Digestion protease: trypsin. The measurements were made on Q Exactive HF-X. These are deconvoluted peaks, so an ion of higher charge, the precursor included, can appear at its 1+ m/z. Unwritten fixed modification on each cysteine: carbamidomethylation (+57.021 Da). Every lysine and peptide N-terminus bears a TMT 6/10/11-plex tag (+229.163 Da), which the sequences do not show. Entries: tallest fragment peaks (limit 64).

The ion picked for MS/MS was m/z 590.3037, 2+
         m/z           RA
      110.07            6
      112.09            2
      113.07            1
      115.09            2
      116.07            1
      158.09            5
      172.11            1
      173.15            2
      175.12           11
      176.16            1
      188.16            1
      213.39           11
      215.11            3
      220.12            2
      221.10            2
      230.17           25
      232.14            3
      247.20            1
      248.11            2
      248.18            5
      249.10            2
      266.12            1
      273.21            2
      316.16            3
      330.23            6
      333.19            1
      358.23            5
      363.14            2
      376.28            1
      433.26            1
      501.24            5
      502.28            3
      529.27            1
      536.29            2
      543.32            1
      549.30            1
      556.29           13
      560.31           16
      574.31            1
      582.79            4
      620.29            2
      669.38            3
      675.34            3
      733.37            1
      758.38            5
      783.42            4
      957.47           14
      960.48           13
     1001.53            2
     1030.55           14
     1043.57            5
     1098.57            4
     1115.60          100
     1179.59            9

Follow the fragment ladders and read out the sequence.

At charge 2+, a precursor m/z of 590.3037 gives a neutral mass of 1178.593 Da.

y ladder (C-terminus first), start = water + proton (19.018):
y1 175.12: +156.10 = R
y2 232.14: +57.02 = G
y3 333.19: +101.05 = T
y5 560.31: +227.12 = a mass that would fit A + R, or L/I + N, or Q + V
y6 675.34: +115.03 = D
From the final y ion to the whole peptide (MH+): 504.26 = a mass that would fit M(+15.99) + Q, after taking off the terminal +229.16

The b-ion series, read from the N-terminus, with a start of 1.007 (one proton):
b1 358.23: +357.22 = Q with the terminal +229.16
b3 620.29: +262.06 = a mass that would fit D + M(+15.99)
b4 733.37: +113.08 = L/I

From b 358.23, y 675.34 and the neutral mass: 147.04 = M(+15.99)
From b 733.37, y 333.19 and the neutral mass: 114.05 = N

The matched peptide is QM(+15.99)DLNTGR, calculated mass 1178.592 Da. These steps cannot tell L from I.

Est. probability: 99%
Peak identities:
- 230.17: tag ion
- 560.31: y_5
- 556.29: b_3-CH4SO
- 175.12: y_1
- 1179.59: parent
- 330.23: a_1
- 158.09: y_1-NH3
- 758.38: y_7-CH4SO
- 358.23: b_1
- 783.42: b_5-CH4SO
- 669.38: b_4-CH4SO
- 316.16: y_3-NH3
- 232.14: y_2
- 215.11: y_2-NH3
- 675.34: y_6
- 112.09: immonium R-NH3
- 620.29: b_3
- 733.37: b_4
- 333.19: y_3